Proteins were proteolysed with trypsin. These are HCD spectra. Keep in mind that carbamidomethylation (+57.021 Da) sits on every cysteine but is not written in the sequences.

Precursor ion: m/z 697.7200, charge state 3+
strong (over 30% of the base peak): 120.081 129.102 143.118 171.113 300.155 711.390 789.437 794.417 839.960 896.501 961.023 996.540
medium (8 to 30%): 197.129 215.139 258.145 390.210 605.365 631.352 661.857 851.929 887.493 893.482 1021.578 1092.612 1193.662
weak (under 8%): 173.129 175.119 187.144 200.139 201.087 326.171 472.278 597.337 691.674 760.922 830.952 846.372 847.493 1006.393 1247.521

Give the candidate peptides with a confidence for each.
VAEITGVVETAKVYQLGGTR
Conf.: confident, 99%

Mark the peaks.
175.119 y1, 390.210 y4, 631.352 y6, 794.417 y7, 893.482 y8, 1021.578 y9, 1092.612 y10, 1193.662 y11, 597.337 y11++, 661.857 y12++, 711.390 y13++, 760.922 y14++, 789.437 y15++, 839.960 y16++, 896.501 y17++, 961.023 y18++, 996.540 y19++, 171.113 b2, 300.155 b3, 830.952 y16-H2O++, 887.493 y17-H2O++, 143.118 a2, 187.144 int. IT-CO, 197.129 int. IT-H2O, 200.139 int. AK, 201.087 int. AE, 215.139 int. IT, 258.145 int. TGV

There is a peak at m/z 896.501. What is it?
The peak at m/z 896.501 belongs to y17++, i.e. the last 17 residues (ITGVVETAKVYQLGGTR), charge 2+.

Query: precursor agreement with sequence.
The m/z calculates to 697.7197, so the error is +0.5 ppm.

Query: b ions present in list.
b2 and b3.

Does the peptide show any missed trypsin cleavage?
1: after K12.